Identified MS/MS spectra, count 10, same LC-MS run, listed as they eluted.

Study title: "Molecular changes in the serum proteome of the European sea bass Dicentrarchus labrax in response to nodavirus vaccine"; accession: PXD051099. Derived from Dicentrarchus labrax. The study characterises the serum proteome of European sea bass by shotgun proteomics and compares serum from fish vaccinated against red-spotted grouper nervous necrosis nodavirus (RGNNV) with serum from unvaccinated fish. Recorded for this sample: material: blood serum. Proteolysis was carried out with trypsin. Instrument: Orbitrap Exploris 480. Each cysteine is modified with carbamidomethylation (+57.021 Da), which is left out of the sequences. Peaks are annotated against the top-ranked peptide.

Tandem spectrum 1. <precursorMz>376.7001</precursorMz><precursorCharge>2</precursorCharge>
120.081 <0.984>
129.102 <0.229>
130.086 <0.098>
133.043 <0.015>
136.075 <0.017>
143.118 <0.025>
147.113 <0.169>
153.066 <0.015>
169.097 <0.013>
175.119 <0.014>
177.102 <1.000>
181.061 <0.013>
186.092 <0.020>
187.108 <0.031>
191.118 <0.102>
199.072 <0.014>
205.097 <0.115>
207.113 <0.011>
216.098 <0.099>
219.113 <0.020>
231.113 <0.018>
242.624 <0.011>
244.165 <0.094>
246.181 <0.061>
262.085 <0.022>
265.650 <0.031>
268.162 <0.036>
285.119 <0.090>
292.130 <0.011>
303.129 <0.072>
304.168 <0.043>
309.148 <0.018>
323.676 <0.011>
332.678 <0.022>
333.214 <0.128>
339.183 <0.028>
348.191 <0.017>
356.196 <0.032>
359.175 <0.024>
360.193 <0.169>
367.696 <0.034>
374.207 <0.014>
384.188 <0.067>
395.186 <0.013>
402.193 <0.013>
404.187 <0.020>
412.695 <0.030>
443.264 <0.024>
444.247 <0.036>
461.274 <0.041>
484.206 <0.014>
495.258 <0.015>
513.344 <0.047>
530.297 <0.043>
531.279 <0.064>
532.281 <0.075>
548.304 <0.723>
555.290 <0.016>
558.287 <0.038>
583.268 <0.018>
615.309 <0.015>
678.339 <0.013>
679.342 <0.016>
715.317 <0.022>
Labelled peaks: 177.102: a2 | 120.081: imm(F) | 548.304: y5 | 129.102: y1-H2O | 147.113: y1 | 333.214: y3 | 205.097: b2 | 216.098: internal SQ | 130.086: y1-NH3 | 285.119: internal SQS-H2O | 303.129: internal SQS | 531.279: y5-NH3 | 246.181: y2 | 530.297: y5-H2O | 461.274: y4 | 444.247: y4-NH3 | 367.696: prec-H2O^2+ | 187.108: internal SV | 265.650: y5-H2O^2+ | 339.183: y6-H2O^2+ | 443.264: y4-H2O | 348.191: y6^2+ | 678.339: y6-NH3 | 169.097: internal SV-H2O | 292.130: b3
Candidate: GFSQSVK - 99%
Calculated monoisotopic mass: 751.3865 Da; Mass error: -1.1 ppm; Intensity explained: 78%; Measured neutral mass: 751.386 Da

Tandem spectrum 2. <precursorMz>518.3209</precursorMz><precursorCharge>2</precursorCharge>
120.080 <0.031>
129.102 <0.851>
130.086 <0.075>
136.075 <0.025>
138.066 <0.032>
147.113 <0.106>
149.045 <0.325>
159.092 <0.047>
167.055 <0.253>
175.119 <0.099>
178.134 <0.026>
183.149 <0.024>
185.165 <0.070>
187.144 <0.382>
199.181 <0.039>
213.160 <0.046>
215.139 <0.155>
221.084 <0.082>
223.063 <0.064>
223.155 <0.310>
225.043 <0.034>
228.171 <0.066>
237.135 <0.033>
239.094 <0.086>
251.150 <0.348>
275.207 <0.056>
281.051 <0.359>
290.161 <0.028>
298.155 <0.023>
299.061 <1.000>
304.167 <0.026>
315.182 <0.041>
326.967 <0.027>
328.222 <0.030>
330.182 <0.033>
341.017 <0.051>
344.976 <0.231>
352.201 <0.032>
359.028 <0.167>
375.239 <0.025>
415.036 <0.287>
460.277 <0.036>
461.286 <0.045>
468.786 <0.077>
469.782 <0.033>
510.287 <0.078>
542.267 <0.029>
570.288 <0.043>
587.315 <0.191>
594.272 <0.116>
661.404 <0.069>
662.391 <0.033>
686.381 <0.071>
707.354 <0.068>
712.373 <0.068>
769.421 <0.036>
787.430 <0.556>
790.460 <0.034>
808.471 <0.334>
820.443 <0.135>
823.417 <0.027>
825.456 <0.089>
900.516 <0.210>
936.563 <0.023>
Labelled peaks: 129.102: y1-H2O | 808.471: y6 | 147.113: y1 | 468.786: y7^2+ | 130.086: y1-NH3 | 661.404: y5 | 228.171: b2 | 275.207: y2 | 159.092: imm(W) | 461.286: y3 | 460.277: y7-NH3^2+ | 790.460: y6-H2O | 120.080: imm(F) | 375.239: b3 | 936.563: y7
Candidate: VKFSLWKK - 90%
Calculated monoisotopic mass: 1034.6277 Da; Mass error: -0.4 ppm; Intensity explained: 22%; Source protein: trypsin (cfi, A0A8C4H1E1); Location: 460-467; Measured neutral mass: 1034.627 Da
Another precursor seems to contribute: HLTVPVSER [z=2] - 175.119: y1 | 251.150: b2 | 352.201: b3 | 587.315: y5 | 686.381: y6 | 787.430: y7 | 900.516: y8

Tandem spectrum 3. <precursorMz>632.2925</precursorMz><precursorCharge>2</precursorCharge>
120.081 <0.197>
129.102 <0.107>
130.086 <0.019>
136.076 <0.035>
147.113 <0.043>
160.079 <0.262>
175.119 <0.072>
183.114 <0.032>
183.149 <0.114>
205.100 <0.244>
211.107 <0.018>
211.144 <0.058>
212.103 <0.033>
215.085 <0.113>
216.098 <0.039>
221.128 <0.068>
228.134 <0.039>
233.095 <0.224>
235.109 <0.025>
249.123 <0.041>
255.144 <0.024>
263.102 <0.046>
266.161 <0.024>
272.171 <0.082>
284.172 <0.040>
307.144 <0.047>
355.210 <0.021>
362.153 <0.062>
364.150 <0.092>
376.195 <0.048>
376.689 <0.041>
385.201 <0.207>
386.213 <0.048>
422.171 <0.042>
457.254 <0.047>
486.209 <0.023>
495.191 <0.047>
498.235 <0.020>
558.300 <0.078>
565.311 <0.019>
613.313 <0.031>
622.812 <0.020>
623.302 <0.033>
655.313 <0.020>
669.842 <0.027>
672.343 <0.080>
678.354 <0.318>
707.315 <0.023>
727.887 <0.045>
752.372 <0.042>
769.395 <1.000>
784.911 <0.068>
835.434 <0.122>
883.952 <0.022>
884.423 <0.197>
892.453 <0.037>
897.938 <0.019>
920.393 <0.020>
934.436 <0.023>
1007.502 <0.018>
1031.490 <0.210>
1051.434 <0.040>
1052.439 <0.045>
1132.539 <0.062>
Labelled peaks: 769.395: y7 | 205.100: a2 | 233.095: b2 | 1031.490: y9 | 385.201: y7^2+ | 120.081: imm(F) | 884.423: y8 | 215.085: b2-H2O | 364.150: internal TFD | 272.171: y2 | 672.343: y6 | 558.300: y5 | 175.119: y1 | 221.128: internal TF-CO | 362.153: b3-H2O | 1132.539: y10 | 386.213: y3 | 376.195: y7-H2O^2+ | 495.191: b4 | 457.254: y4 | 263.102: internal FD | 752.372: y7-NH3 | 249.123: internal TF | 376.689: y7-NH3^2+ | 216.098: internal NT | 212.103: internal PN | 235.109: internal FD-CO | 255.144: y2-NH3 | 655.313: y6-NH3
Candidate: MTFDPNTANPR - 99%
Calculated monoisotopic mass: 1262.5714 Da; Mass error: -0.7 ppm; Intensity explained: 65%; Source protein: B30.2/SPRY domain-containing protein (si:ch211-14a17.10, A0A8P4GA14); Location: 1399-1409; Measured neutral mass: 1262.570 Da

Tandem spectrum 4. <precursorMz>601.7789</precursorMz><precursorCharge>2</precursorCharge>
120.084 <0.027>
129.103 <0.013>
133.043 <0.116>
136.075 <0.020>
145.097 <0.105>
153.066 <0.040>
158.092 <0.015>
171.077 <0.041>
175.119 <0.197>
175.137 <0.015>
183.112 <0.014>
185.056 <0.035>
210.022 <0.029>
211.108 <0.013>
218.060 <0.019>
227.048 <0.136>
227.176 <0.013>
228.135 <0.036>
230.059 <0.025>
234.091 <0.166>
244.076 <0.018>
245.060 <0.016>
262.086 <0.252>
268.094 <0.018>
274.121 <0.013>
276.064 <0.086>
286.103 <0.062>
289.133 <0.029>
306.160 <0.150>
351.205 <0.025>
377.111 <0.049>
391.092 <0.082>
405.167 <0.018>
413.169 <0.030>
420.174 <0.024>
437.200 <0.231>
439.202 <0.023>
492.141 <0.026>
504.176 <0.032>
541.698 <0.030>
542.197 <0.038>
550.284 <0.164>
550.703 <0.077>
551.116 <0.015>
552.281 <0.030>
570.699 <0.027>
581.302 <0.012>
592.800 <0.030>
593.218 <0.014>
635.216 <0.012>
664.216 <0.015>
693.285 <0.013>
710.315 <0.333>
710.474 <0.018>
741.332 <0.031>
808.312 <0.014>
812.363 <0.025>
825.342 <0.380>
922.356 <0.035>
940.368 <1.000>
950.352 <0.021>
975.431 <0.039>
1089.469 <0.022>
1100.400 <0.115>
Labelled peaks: 133.043: imm(C(cam)) | 975.431: y8 | 228.135: b2 | 741.332: y6 | 120.084: imm(F) | 351.205: y3 | 812.363: y7 | 1089.469: y9 | 136.075: imm(Y) | 211.108: b2-NH3 | 129.103: y1-H2O | 581.302: y5
Candidate: INYACTEGFK - 90%
Calculated monoisotopic mass: 1201.5438 Da; Mass error: -0.4 ppm; Intensity explained: 8%; Source protein: Sushi domain-containing protein (A0A8C4NNZ1); Location: 418-427; Measured neutral mass: 1201.543 Da

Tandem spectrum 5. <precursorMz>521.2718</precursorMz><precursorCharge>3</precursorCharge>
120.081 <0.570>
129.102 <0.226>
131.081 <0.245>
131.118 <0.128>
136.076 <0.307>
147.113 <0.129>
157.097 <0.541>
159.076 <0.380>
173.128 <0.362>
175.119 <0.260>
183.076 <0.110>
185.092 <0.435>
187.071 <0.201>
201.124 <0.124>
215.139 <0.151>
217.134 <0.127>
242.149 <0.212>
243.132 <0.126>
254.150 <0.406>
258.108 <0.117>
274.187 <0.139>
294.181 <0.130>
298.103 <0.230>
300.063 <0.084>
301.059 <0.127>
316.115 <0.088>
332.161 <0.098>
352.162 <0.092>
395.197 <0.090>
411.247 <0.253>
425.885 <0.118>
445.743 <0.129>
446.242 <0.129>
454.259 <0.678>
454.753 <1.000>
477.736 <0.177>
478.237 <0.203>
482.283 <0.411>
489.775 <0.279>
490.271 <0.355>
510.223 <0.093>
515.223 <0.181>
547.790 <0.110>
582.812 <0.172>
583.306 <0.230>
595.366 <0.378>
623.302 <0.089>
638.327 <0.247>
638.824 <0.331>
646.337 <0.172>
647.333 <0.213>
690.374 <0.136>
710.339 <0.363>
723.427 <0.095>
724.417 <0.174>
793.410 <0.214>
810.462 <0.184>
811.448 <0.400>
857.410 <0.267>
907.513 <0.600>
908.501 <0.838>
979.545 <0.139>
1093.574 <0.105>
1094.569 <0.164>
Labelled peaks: 120.081: imm(F) | 136.076: imm(Y) | 129.102: y1-H2O | 515.223: b4 | 690.374: y6 | 147.113: y1 | 352.162: b3
Candidate: [+42.0106]-THAYPFLSAEQKK - 90%
Calculated monoisotopic mass: 1560.7936 Da; Mass error: -0.0 ppm; Intensity explained: 10%; Source protein: Fructose-bisphosphate aldolase (LOC127355783, A0A8C4F7V1); Location: 2-14; Measured neutral mass: 1560.794 Da

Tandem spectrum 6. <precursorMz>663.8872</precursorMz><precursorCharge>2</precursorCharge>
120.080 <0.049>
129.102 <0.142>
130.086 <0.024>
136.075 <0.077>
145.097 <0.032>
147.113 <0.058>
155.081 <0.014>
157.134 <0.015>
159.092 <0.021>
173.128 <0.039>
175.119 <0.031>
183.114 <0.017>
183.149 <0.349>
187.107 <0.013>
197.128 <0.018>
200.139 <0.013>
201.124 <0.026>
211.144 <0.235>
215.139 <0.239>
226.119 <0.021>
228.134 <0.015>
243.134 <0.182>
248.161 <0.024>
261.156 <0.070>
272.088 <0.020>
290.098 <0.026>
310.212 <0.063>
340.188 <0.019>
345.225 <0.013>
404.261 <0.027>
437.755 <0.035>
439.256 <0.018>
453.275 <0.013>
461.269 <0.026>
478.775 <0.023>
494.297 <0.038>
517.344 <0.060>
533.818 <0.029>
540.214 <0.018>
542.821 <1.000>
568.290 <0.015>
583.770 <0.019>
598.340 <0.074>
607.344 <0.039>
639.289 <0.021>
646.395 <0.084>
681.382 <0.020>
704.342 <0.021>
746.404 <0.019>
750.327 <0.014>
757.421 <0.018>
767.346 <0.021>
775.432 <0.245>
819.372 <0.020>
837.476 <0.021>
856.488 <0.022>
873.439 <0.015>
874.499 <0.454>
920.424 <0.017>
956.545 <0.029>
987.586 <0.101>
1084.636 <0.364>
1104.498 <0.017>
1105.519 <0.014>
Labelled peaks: 542.821: y9^2+ | 874.499: y7 | 1084.636: y9 | 183.149: internal PI-CO | 775.432: y6 | 215.139: a2 | 211.144: internal PI | 243.134: b2 | 129.102: y1-H2O | 987.586: y8 | 646.395: y5 | 598.340: y10-H2O^2+ | 310.212: internal PIV | 517.344: y4 | 147.113: y1 | 607.344: y10^2+ | 494.297: y8^2+ | 437.755: y7^2+ | 533.818: y9-H2O^2+ | 404.261: y3 | 130.086: y1-NH3 | 248.161: y2 | 856.488: y7-H2O | 681.382: b6 | 340.188: b3 | 439.256: internal EPIV | 757.421: y6-H2O | 453.275: b4
Candidate: LEPIVEELRTK - 99%
Calculated monoisotopic mass: 1325.7555 Da; Mass error: +3.3 ppm; Intensity explained: 82%; Source protein: Apolipoprotein A-I (LOC127362115, A0A8P4GDQ8); Location: 161-171; Measured neutral mass: 1325.760 Da

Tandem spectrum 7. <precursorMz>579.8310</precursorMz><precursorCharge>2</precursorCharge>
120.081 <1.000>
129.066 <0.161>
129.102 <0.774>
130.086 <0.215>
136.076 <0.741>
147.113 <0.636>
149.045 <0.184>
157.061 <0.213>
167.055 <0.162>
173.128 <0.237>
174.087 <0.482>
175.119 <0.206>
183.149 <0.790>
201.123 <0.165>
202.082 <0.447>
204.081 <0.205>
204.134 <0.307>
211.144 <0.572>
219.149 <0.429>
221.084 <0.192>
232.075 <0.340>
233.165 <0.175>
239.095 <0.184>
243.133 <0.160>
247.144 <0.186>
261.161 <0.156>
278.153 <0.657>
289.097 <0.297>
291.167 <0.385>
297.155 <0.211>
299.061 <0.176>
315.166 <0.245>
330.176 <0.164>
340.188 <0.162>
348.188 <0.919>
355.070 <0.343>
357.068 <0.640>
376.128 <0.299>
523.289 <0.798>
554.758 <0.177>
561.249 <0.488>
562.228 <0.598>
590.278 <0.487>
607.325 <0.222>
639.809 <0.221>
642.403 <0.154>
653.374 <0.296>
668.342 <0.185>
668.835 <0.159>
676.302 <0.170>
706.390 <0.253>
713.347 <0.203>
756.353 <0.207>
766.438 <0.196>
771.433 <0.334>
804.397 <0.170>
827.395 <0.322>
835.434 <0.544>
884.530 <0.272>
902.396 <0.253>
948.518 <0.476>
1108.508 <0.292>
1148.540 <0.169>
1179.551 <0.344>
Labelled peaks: 523.289: y9^2+ | 183.149: a2 | 211.144: b2 | 835.434: y7 | 948.518: y8 | 771.433: y7-CH4SO | 706.390: y6 | 607.325: y5 | 175.119: y1
Candidate: LPLEVM[+15.9949]VVSR - 99%
Calculated monoisotopic mass: 1157.6478 Da; Mass error: -0.3 ppm; Intensity explained: 19%; Source protein: Complement component c3b, tandem duplicate 1 (LOC127354096, A0A8C4GSL5); Location: 1025-1034; Measured neutral mass: 1157.647 Da
Another precursor seems to contribute: NSLFVASGHASLYDMK [z=3] - 147.113: y1 | 202.082: b2 | 278.153: y2 | 315.166: b3 | 827.395: y7 | 1108.508: y10 | 1179.551: y11

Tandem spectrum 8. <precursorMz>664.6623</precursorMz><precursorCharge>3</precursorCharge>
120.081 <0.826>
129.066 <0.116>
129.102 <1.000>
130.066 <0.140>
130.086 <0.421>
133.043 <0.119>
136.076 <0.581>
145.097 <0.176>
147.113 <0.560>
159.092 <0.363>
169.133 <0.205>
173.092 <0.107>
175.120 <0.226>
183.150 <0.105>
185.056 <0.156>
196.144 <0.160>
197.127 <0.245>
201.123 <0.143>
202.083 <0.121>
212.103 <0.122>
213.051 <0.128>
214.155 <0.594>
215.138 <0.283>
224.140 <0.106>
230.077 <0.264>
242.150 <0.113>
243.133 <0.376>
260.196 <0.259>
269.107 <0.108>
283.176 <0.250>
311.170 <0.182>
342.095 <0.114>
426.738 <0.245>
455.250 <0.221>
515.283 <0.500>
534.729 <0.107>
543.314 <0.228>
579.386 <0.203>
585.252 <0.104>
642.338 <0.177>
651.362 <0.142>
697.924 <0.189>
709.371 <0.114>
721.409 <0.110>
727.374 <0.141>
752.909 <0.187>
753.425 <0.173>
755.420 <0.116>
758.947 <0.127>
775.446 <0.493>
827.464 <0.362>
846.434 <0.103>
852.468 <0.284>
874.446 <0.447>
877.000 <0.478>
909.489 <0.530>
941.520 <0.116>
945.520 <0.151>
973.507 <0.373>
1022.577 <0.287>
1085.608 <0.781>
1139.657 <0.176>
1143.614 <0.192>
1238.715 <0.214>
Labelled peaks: 129.102: y1-H2O | 147.113: y1 | 130.086: y1-NH3 | 159.092: imm(W) | 230.077: b2 | 260.196: y2 | 752.909: y12^2+ | 651.362: y11-NH3^2+ | 213.051: b2-NH3 | 202.083: a2 | 342.095: b3-NH3
Candidate: DNEEWQQSM[+15.9949]KDVLIIK - 90%
Calculated monoisotopic mass: 1990.9670 Da; Mass error: -1.0 ppm; Intensity explained: 21%; Source protein: Ig-like domain-containing protein (A0A8C4HRT4); Location: 159-174; Measured neutral mass: 1990.965 Da

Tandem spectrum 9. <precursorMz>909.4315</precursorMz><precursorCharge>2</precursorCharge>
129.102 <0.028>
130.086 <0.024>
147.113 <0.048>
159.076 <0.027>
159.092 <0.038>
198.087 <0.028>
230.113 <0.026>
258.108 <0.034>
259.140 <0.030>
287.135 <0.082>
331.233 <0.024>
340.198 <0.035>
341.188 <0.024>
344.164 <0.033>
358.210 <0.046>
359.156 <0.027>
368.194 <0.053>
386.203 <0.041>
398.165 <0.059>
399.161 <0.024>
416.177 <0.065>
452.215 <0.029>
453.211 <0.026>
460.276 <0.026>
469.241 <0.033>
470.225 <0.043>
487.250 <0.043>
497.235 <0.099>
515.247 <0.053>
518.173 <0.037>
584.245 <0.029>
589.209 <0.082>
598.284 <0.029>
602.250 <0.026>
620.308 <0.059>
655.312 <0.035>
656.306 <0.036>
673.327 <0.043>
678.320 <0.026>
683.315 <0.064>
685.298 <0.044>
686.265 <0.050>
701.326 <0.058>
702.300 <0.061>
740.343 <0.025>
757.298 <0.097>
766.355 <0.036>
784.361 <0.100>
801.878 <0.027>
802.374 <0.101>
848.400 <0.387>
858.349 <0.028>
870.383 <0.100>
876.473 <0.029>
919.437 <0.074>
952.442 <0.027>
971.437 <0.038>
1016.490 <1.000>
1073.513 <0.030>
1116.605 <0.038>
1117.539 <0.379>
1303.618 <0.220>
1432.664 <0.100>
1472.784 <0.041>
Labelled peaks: 1016.490: y9 | 848.400: y7 | 1117.539: y10 | 1303.618: y11 | 802.374: b8 | 784.361: b8-H2O | 1432.664: y12 | 497.235: b6-H2O | 589.209: internal PMCEA | 287.135: internal GTGA | 919.437: y8 | 683.315: b7-H2O | 702.300: internal PMCEAI | 620.308: y5 | 701.326: b7 | 368.194: b5-H2O | 515.247: b6 | 686.265: internal PAPMCE | 147.113: y1 | 358.210: a5 | 487.250: a6 | 673.327: a7 | 386.203: b5 | 159.092: imm(W) | 518.173: internal PMCE | 258.108: internal GAE | 129.102: a2 | 359.156: internal TGAE | 159.076: internal GT | 460.276: y4 | 230.113: internal TGA | 130.086: y1-NH3 | 331.233: y3
Candidate: VGTGAEWTPAPMCEAIK - 99%
Calculated monoisotopic mass: 1816.8488 Da; Mass error: -0.2 ppm; Intensity explained: 75%; Source protein: Sushi domain-containing protein (A0A8C4NNZ1); Location: 254-270; Measured neutral mass: 1816.848 Da

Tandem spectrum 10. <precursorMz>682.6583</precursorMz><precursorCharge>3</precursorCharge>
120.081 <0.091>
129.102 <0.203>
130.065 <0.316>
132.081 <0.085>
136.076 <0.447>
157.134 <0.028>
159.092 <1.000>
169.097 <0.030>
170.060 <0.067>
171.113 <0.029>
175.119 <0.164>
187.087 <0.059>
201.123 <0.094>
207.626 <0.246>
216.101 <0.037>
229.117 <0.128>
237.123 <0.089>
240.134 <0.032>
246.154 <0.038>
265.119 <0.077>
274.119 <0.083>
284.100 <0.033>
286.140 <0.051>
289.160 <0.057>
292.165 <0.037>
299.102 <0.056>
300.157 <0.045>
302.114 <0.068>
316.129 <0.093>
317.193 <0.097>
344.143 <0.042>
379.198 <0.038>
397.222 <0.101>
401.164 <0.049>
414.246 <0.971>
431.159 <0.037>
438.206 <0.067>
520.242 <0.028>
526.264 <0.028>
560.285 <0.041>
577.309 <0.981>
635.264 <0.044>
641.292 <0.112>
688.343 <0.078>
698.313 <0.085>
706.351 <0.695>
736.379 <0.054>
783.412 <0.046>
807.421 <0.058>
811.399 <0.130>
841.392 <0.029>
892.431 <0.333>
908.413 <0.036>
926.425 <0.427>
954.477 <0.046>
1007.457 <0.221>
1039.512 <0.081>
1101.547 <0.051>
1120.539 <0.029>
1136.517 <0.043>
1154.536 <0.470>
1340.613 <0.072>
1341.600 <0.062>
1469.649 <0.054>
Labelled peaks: 159.092: imm(W) | 577.309: y5 | 414.246: y4 | 706.351: y6 | 1154.536: b10 | 136.076: imm(Y) | 926.425: b8 | 892.431: y7 | 207.626: y4^2+ | 1007.457: y8 | 175.119: y1 | 811.399: b7 | 229.117: internal LD | 641.292: b5 | 397.222: y4-NH3 | 317.193: y3 | 201.123: internal LD-CO | 316.129: internal WE | 120.081: imm(F) | 698.313: b6 | 274.119: internal DW-CO | 1039.512: b9 | 688.343: y6-H2O | 1340.613: b11 | 302.114: internal DW | 438.206: y7-NH3^2+ | 289.160: y5^2+ | 1469.649: b12 | 286.140: internal DGL | 401.164: internal DGLD | 1136.517: b10-H2O | 344.143: internal DLD | 560.285: y5-NH3 | 246.154: y2 | 379.198: b3 | 292.165: b2 | 431.159: internal DWE | 908.413: b8-H2O | 240.134: internal PAA | 169.097: internal PA | 1120.539: y9 | 171.113: internal GL | 526.264: b4
Candidate: KYSFDGLDLDWEYPAAR - 99%
Calculated monoisotopic mass: 2044.9531 Da; Mass error: +0.0 ppm; Intensity explained: 84%; Measured neutral mass: 2044.953 Da